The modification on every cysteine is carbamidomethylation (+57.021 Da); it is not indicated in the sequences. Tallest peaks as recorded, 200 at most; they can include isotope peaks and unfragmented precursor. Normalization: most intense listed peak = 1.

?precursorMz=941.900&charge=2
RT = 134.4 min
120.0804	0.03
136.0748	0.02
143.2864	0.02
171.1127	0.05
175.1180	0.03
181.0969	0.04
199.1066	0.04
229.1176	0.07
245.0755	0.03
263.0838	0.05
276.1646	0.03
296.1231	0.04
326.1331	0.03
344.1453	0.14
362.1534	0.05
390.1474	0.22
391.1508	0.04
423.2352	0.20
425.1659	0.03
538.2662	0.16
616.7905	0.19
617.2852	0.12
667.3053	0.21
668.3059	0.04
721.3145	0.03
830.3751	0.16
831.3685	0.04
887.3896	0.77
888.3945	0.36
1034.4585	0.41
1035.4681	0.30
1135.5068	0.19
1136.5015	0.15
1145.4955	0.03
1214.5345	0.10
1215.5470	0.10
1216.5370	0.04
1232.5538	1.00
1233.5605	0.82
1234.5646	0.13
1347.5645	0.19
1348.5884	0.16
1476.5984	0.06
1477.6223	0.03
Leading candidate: CFVEDPTFGYEDFTR
Posterior probability: 0.99
Modified residues: only the fixed ones
Bonds covered: 12 of 14
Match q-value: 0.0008
From protein: Sestrin-2 (SESN2, P58004)
Position in protein: 314-328
Taxon: Homo sapiens
Neutral mass: 1881.785 Da
Order taken from the database: C1-V3
Labelled peaks:
175.1180 → y(1)
276.1646 → y(2)
423.2352 → y(3)
538.2662 → y(4)
667.3053 → y(5)
830.3751 → y(6)
887.3896 → y(7)
1034.4585 → y(8)
1135.5068 → y(9)
1232.5538 → y(10)
616.7905 → y(10)++
1347.5645 → y(11)
1476.5984 → y(12)
1214.5345 → y(10)-H2O
1215.5470 → y(10)-NH3
171.1127 → internal PT-CO
181.0969 → internal PT-H2O
199.1066 → internal PT
229.1176 → internal VE
245.0755 → internal ED
326.1331 → internal VED-H2O
344.1453 → internal VED
120.0804 → imm F
136.0748 → imm Y
668.3059 → y(5) isotope
888.3945 → y(7) isotope
1035.4681 → y(8) isotope
1136.5015 → y(9) isotope
1233.5605 → y(10) isotope
1234.5646 → y(10) 2nd isotope

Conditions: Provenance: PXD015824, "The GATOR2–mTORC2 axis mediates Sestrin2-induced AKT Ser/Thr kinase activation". The sample was prepared from Homo sapiens. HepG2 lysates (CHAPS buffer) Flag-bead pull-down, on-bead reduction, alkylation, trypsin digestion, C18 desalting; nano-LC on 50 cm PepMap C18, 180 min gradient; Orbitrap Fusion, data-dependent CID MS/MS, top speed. Conditions of this sample: strain: HepG2; material: cell lysate; extract: anti-Flag pull-down; time: 24 h after adenovirus. Digestion was done with trypsin. Data were collected with HCD fragmentation on Orbitrap Fusion.